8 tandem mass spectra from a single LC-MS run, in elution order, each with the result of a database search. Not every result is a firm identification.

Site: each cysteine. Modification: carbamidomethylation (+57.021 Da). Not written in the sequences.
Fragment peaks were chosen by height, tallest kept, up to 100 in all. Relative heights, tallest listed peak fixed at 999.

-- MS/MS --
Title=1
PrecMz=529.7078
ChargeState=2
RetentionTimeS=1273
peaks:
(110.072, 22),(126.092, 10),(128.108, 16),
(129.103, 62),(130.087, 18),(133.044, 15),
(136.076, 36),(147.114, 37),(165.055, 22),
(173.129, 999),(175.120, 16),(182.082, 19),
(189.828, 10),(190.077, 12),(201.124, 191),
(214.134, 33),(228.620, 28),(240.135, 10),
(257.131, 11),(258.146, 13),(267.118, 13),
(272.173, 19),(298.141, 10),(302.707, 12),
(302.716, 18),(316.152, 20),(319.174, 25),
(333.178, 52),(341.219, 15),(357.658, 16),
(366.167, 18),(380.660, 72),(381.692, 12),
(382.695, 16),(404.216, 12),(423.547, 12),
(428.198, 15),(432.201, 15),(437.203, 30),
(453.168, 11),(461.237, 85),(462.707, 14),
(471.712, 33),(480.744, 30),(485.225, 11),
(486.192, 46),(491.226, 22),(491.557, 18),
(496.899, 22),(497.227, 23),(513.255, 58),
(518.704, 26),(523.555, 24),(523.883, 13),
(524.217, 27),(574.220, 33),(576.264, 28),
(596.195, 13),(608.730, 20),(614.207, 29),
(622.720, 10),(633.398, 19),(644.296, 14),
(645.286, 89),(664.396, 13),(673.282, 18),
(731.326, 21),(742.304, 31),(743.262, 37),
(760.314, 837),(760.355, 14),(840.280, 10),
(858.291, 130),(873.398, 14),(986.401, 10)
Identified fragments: y1 +R at 175.120, y5 at 743.262, y6 +D at 858.291, b2 +IS at 201.124, b3 +D at 316.152, y5-H3PO4 at 645.286, y6-H3PO4 at 760.314, y6-H2O at 840.280, y6-H3PO4++ at 380.660, b3-H2O at 298.141, a2 at 173.129
Match: ISDEET[+79.9663]ER [moderate, 65%] or ISEDET[+79.9663]ER [very weak, 5%]
These differ by one swap of neighbours.
Measured neutral mass: 1057.401 Da

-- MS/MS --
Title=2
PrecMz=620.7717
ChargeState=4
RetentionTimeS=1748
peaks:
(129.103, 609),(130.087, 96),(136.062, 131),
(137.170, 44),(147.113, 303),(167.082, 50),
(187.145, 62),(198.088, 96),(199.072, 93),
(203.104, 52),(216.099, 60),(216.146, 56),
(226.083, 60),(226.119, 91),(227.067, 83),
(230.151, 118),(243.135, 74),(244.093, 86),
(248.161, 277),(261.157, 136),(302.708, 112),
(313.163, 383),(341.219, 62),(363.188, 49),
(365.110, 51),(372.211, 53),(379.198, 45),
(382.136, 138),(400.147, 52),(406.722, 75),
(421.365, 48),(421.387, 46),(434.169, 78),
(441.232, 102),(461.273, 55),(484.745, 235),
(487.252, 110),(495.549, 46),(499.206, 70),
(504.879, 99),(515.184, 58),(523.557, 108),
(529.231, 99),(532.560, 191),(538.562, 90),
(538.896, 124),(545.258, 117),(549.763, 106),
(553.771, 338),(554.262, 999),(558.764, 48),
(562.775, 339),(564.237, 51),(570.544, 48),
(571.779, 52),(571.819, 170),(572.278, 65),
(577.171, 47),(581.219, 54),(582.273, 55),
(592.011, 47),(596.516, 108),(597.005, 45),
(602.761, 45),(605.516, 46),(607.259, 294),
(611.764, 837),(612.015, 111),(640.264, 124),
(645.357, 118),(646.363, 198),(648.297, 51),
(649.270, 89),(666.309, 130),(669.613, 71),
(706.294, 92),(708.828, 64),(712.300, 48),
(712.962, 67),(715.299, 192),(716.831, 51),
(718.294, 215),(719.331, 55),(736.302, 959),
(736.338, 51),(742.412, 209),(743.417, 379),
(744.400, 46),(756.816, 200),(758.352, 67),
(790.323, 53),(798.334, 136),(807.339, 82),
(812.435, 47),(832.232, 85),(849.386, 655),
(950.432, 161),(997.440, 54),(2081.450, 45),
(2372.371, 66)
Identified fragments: y1 +K at 147.113, y2 +T at 248.161, y3 +D at 363.188, y5 +DE at 607.259, y6 +E at 736.302, y7 +I at 849.386, y8 +T at 950.432, b5 at 487.252, b10++ at 564.237, b13++ +STN at 715.299, y1-H2O at 129.103, y1-NH3 at 130.087, y2-H2O at 230.151, y6-H2O at 718.294, b11-H3PO4++ at 558.764, b12-H2O++ at 649.270, b13-H3PO4++ at 666.309, b13-H2O++ at 706.294, b14-H3PO4++ at 716.831, b14-H2O++ at 756.816, b15-H2O++ at 807.339
Match: KSDGVKES[+79.9663]SESTNTTIEDEDTK [weak, 55%] or KSDGVKESS[+79.9663]ESTNTTIEDEDTK [very weak, 35%] or KSDGVKESSES[+79.9663]TNTTIEDEDTK [very weak, 5%]
These differ only in where the modification sits.
Measured neutral mass: 2479.058 Da

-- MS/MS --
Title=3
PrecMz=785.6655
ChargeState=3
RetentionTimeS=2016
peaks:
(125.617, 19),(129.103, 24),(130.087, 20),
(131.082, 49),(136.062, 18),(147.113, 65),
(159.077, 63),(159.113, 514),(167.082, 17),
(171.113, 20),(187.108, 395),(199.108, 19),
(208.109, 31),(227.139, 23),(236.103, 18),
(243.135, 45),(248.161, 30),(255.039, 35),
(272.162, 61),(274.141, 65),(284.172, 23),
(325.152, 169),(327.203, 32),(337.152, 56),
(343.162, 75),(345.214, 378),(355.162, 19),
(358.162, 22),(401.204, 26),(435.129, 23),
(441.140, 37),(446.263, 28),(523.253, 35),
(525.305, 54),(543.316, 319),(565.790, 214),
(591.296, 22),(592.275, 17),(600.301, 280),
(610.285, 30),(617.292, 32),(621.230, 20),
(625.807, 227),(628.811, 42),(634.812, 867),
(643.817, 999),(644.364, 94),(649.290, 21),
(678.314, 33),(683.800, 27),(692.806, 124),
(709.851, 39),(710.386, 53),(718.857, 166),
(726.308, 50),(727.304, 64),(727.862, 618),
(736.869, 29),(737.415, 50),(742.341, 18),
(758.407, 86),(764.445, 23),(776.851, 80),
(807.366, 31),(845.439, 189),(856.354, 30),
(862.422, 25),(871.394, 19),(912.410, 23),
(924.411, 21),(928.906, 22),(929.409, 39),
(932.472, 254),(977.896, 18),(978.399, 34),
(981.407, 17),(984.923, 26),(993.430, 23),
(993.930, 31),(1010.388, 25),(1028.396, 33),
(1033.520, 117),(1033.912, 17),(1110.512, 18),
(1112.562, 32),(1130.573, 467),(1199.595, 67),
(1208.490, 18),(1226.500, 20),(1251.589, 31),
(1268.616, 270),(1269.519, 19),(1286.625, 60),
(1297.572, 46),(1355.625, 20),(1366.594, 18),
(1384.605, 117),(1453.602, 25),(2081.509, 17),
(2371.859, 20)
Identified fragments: y1 +K at 147.113, y2 +H at 284.172, y8 at 981.407, y11 +SSN at 1269.519, y13 +PS at 1453.602, y13++ at 727.304, y16++ +GSN at 856.354, y18++ +DQ at 977.896, b2 +SA at 159.077, b3 +L at 272.162, b4 +E at 401.204, y1-H2O at 129.103, y1-NH3 at 130.087, y13-H3PO4 at 1355.625, y13-H3PO4++ at 678.314, y16-H3PO4++ at 807.366, y17-H3PO4++ at 871.394, y18-H3PO4++ at 928.906, y19-H3PO4++ at 993.430, y19-NH3++ at 1033.912, a2 at 131.082, y18-H3PO4++ iso1 at 929.409, y18++ iso1 at 978.399, y19-H3PO4++ iso1 at 993.930
Match: SALEDQGSNPSSSNSSQDS[+79.9663]LHK [weak, 45%] or SALEDQGSNPSSSNSS[+79.9663]QDSLHK [very weak, 20%] or SALEDQGSNPSSSNS[+79.9663]SQDSLHK [very weak, 20%]
These differ only in where the modification sits.
Measured neutral mass: 2353.975 Da

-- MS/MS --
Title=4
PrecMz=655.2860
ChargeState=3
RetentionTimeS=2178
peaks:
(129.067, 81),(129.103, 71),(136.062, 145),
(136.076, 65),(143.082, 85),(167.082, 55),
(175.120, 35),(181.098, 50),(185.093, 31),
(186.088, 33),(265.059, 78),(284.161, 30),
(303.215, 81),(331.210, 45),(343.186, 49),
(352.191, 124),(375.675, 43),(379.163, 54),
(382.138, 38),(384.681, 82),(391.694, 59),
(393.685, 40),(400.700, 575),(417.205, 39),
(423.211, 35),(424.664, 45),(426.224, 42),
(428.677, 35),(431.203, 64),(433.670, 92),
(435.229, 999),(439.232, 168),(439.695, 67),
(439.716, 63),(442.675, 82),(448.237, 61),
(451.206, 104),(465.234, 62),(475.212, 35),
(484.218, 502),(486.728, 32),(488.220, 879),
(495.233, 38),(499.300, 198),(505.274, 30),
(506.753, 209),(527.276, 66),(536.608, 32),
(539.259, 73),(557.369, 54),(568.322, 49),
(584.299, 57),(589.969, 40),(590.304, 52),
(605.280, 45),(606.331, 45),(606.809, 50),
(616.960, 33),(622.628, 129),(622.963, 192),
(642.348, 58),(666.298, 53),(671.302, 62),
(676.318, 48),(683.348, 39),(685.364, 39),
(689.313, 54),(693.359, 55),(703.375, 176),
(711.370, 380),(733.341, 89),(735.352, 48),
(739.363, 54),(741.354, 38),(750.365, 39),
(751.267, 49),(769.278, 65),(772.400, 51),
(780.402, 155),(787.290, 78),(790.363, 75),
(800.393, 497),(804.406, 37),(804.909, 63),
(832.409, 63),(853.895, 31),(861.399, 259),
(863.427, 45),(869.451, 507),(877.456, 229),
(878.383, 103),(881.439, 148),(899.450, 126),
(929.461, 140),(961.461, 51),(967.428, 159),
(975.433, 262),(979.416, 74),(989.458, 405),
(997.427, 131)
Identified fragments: y2 +RK at 303.215, y4 +SD at 505.274, y6 +PT at 703.375, y6++ at 352.191, y8 +PS[+79.9663] at 967.428, y8++ at 484.218, y12++ at 676.318, b7 at 787.290, b8++ +P at 442.675, b9 +I at 997.427, y1-H2O at 129.103, y6-H2O at 685.364, y6-H2O++ at 343.186, y7-H3PO4 at 772.400, y8-H3PO4 at 869.451, y8-H3PO4++ at 435.229, y8-H2O++ at 475.212, b7-H3PO4 at 689.313, b7-H2O at 769.278, b8-H3PO4++ at 393.685, b8-H2O++ at 433.670, b9-H3PO4 at 899.450, b9-H2O at 979.416, precursor-H3PO4+++ at 622.628, precursor-H3PO4+++ iso1 at 622.963
Match: T[+79.9663]SSKESSPIPS[+79.9663]PTSDRK [weak, 55%] or TS[+79.9663]SKESSPIPS[+79.9663]PTSDRK [very weak, 25%] or TSS[+79.9663]KESSPIPS[+79.9663]PTSDRK [very weak, 15%]
These differ only in where the modification sits.
Measured neutral mass: 1962.836 Da

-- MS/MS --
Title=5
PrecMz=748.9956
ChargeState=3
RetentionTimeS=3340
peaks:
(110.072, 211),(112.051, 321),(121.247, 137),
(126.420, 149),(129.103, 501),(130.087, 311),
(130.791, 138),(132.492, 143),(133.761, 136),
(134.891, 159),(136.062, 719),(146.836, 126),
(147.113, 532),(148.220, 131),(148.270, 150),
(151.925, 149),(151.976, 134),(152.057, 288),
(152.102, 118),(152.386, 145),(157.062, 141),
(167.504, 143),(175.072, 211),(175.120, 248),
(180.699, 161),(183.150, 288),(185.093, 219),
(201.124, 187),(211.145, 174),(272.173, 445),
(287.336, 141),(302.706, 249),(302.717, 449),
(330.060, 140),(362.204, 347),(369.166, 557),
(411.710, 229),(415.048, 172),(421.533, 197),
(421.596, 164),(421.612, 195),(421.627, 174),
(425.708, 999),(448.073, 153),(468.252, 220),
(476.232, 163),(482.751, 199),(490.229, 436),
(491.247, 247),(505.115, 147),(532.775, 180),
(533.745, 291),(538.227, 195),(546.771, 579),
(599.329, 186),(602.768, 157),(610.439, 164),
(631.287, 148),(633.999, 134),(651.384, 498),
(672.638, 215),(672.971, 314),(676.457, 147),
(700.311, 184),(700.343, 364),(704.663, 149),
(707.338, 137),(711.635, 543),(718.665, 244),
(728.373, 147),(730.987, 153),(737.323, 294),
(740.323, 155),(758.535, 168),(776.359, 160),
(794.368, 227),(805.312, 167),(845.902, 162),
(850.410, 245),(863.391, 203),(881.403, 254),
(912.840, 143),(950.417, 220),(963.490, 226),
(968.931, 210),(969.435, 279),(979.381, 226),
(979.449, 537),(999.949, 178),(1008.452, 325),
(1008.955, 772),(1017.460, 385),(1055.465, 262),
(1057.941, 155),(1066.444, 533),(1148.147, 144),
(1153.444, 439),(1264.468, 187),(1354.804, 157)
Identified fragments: y1 +K at 147.113, y3 +SQ at 362.204, y4 +E at 491.247, y6 +S[+79.9663]F at 805.312, y8 +SS at 979.381, y10 +SS at 1153.444, y19++ at 1066.444, b2 +IP at 211.145, b8 at 850.410, b8++ at 425.708, b9 +L at 963.490, b10++ +E at 546.771, y1-H2O at 129.103, y1-NH3 at 130.087, y6-H3PO4 at 707.338, y7-H3PO4 at 794.368, y8-H3PO4 at 881.403, y10-H3PO4 at 1055.465, y11-H2O at 1264.468, y18-H3PO4++ at 968.931, y19-H3PO4++ at 1017.460, y19-NH3++ at 1057.941, a2 at 183.150, PDSTH internal at 538.227, immonium H at 110.072, y18-H3PO4++ iso1 at 969.435
Match: IPDSTHAQLESSSSS[+79.9663]FESQK [strong, 95%]
Modifications: phosphorylation on S15
Formula: C90H142N25O40P
Measured neutral mass: 2243.965 Da

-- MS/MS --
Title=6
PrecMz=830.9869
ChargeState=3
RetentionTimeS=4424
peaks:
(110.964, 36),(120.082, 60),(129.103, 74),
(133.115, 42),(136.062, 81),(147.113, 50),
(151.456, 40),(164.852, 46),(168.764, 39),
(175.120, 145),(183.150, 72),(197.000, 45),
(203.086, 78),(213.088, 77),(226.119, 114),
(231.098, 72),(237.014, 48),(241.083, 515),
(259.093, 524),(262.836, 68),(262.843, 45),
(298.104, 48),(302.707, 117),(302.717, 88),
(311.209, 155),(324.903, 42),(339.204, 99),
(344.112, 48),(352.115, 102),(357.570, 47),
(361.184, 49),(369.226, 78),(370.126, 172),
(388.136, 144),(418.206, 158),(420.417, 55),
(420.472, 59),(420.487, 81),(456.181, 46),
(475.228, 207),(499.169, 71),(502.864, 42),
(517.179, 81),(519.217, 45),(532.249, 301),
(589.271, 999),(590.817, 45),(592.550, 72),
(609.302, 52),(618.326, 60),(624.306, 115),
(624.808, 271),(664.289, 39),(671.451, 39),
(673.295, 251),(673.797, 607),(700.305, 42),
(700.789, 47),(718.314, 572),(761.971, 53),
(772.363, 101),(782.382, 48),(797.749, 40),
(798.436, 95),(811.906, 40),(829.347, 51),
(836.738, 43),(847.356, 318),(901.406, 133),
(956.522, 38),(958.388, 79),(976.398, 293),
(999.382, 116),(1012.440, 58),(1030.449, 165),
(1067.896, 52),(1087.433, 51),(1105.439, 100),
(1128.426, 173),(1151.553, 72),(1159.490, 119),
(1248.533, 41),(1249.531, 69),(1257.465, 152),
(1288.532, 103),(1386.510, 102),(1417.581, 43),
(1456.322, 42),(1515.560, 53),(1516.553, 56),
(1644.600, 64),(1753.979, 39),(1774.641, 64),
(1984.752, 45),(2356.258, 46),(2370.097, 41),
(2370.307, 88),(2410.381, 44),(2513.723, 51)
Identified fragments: y1 +R at 175.120, y3 +GE at 361.184, y4 +G at 418.206, y5 +G at 475.228, y6 +G at 532.249, y7 +G at 589.271, y8 +E at 718.314, y9 +E at 847.356, y10 +E at 976.398, y11 +E at 1105.439, b3 +AGP at 226.119, b4 +L at 339.204, b10 at 999.382, b11 +E at 1128.426, b12 +E at 1257.465, b13 +E at 1386.510, b14 +E at 1515.560, b15 +E at 1644.600, y8-H2O at 700.305, y9-H2O at 829.347, y10-H2O at 958.388, y11-H2O at 1087.433, b8-H3PO4 at 609.302, b9-H3PO4 at 772.363, b10-H3PO4 at 901.406, b11-H3PO4 at 1030.449, b12-H3PO4 at 1159.490, b13-H3PO4 at 1288.532, b14-H3PO4 at 1417.581, a4 at 311.209, EE-CO internal at 231.098, EE-H2O internal at 241.083, EE internal at 259.093, EEE-H2O internal at 370.126, EEE internal at 388.136, EEEE internal at 517.179, b14 iso1 at 1516.553
Match: AGPLGGSS[+79.9663]YEEEEEEEEGGGGGER [weak, 50%] or AGPLGGS[+79.9663]SYEEEEEEEEGGGGGER [weak, 50%]
These differ only in where the modification sits.
Measured neutral mass: 2489.939 Da

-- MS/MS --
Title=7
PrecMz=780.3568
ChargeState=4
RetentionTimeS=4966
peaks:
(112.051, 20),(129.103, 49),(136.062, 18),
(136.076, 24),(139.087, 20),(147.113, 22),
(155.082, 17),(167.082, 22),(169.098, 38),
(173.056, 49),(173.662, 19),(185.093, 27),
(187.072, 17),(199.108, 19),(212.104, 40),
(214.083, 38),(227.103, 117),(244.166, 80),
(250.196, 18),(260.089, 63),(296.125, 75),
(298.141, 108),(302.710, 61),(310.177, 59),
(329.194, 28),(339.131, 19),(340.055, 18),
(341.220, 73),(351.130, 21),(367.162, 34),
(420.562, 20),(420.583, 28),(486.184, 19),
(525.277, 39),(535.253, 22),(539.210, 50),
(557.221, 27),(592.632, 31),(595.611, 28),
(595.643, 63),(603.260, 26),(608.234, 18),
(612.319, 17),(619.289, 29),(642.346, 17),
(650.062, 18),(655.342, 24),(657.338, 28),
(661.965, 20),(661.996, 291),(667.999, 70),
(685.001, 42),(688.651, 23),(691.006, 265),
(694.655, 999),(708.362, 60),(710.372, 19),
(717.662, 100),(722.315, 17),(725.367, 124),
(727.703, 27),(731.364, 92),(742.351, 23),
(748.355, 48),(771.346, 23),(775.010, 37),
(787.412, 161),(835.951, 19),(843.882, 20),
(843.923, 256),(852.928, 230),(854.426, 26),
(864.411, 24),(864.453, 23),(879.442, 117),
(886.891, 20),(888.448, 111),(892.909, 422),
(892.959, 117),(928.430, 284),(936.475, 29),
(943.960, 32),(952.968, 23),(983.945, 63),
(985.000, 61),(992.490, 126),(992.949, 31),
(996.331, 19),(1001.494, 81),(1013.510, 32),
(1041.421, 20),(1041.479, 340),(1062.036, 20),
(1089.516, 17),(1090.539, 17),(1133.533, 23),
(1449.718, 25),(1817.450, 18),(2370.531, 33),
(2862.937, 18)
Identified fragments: y1 +K at 147.113, y2 +P at 244.166, y3 +P at 341.220, y6 +NEA at 655.342, y14++ at 787.412, y14+++ at 525.277, y16++ +PN at 892.959, y16+++ at 595.643, y17++ +S at 936.475, y18++ +P at 985.000, y19++ +G at 1013.510, y20++ +P at 1062.036, y20+++ at 708.362, b9 at 996.331, y1-H2O at 129.103
Match: QNS[+79.9663]DPTSEGPGPSPNPPAWVRPDNEAPPK [weak, 40%] or QNSDPTS[+79.9663]EGPGPSPNPPAWVRPDNEAPPK [very weak, 30%] or QNSDPT[+79.9663]SEGPGPSPNPPAWVRPDNEAPPK [very weak, 20%]
These differ only in where the modification sits.
Measured neutral mass: 3117.398 Da

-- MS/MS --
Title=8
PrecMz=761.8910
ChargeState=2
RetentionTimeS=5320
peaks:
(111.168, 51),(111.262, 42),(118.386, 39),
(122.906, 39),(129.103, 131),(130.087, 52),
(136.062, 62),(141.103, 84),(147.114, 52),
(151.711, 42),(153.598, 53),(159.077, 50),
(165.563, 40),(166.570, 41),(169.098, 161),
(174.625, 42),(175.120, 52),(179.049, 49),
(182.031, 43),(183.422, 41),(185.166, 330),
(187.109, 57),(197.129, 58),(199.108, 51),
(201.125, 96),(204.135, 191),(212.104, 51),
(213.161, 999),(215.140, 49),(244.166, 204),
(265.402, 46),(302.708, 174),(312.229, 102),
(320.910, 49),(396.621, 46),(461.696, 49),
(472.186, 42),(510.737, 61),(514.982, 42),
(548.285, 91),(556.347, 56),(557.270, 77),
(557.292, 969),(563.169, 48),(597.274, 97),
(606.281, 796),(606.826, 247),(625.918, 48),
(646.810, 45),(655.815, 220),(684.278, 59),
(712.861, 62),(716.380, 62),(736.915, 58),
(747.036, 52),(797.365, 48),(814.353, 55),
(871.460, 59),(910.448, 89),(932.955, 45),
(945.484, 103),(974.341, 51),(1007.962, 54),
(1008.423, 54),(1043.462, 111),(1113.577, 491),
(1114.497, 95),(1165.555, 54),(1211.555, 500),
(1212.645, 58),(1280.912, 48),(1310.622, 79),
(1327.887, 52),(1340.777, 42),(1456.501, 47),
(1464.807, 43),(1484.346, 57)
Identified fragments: y1 +K at 147.114, y2 +G at 204.135, y7 at 814.353, y9 +TQ at 1043.462, y10 +A at 1114.497, y11 +P at 1211.555, y11++ at 606.281, y12 +V at 1310.622, y12++ at 655.815, b2 +LV at 213.161, b3 +V at 312.229, y1-H2O at 129.103, y1-NH3 at 130.087, y2-NH3 at 187.109, y6-H3PO4 at 556.347, y7-H3PO4 at 716.380, y9-H3PO4 at 945.484, y11-H3PO4 at 1113.577, y11-H3PO4++ at 557.292, y11-H2O++ at 597.274, y12-H3PO4 at 1212.645, y12-H3PO4++ at 606.826, y12-H2O++ at 646.810, a2 at 185.166, PA-CO internal at 141.103, PA internal at 169.098, VP internal at 197.129
Match: LVVPATQCGS[+79.9663]LIGK [very strong, 99%]
Modifications: phosphorylation on S10
Formula: C63H112N17O22PS
Measured neutral mass: 1521.767 Da

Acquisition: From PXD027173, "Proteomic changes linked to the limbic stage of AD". Taxon: Homo sapiens. Cryostat sections lysed in SDS/DTT, alkylated, ethanol precipitated; lysines chemically acetylated with NAS-d3 for global/acetylome, or Fe(III)-IMAC phosphopeptide enrichment; tryptic digestion; nanoLC C18 on Q Exactive HF-X, top20 or top15 DDA. Recorded for this sample: material: brain tissue, perirhinal cortex; clinical group: Alzheimer's disease (Braak stage III-IV); extract: Fe(III)-IMAC phosphopeptide enrichment. The enzyme used for digestion was trypsin. Fragmentation type: HCD.